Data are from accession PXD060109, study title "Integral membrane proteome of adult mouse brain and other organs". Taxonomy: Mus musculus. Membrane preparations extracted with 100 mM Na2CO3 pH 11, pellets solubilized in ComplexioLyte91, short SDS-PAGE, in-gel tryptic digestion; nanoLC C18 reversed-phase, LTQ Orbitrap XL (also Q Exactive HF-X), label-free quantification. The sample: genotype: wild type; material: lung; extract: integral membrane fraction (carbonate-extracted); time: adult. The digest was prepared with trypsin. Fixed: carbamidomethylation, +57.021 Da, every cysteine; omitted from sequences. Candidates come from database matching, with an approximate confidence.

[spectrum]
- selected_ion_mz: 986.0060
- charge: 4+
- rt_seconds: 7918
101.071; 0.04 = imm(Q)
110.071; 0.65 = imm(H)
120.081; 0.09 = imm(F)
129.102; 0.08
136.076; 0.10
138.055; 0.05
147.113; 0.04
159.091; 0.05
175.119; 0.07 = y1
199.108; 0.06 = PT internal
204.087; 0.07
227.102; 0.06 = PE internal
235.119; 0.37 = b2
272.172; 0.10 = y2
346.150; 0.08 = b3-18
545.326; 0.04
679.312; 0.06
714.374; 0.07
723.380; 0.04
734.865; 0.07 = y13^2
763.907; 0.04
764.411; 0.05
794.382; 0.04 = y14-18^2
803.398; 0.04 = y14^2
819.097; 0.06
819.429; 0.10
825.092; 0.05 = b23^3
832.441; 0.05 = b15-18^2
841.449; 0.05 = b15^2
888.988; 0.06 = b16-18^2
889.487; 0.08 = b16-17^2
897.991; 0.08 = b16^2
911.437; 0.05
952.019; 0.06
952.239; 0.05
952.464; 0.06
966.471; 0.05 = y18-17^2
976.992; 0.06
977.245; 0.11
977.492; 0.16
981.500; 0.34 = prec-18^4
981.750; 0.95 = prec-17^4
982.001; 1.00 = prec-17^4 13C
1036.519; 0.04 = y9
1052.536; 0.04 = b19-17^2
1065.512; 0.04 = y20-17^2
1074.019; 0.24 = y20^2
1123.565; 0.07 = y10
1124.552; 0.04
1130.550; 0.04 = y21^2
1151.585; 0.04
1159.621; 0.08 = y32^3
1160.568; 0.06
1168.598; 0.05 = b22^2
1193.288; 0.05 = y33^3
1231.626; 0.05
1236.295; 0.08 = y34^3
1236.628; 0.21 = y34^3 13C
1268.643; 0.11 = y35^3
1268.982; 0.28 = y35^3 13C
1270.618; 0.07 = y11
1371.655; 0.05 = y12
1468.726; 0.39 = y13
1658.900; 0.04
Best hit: HPETGLFTLRSELTVIPTQGGTHPTFSCSFSLGLPR, 0.90
Modified residues: only the fixed ones | Chemical formula: C176H274N48O53S | Calculated monoisotopic mass: 3939.9942 Da | Bond coverage: 14 of 35 | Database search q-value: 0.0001 | Order not shown by the fragments: G5-V15, P17-T22, C28-L34